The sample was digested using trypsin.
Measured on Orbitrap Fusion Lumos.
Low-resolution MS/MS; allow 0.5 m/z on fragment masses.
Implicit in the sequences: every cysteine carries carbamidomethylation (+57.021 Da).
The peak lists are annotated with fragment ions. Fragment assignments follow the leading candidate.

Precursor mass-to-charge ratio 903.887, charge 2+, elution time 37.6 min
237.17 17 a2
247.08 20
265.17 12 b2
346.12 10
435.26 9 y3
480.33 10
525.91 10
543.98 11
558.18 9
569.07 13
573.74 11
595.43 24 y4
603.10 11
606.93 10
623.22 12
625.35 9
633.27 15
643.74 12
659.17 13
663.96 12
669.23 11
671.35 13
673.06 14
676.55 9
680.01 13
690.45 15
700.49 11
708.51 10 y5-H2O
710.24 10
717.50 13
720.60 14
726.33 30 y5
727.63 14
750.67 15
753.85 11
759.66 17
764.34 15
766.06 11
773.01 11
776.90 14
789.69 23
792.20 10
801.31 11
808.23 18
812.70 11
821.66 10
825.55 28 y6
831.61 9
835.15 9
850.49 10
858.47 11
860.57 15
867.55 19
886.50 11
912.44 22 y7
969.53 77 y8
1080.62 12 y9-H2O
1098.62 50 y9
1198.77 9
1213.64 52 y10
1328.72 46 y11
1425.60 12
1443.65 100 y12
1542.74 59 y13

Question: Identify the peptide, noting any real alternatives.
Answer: YTVDDDEGSVMCLFR - 99%

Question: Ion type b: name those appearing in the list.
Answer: b2.

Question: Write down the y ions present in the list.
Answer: y3, y4, y5, y6, y7, y8, y9, y10, y11, y12 and y13.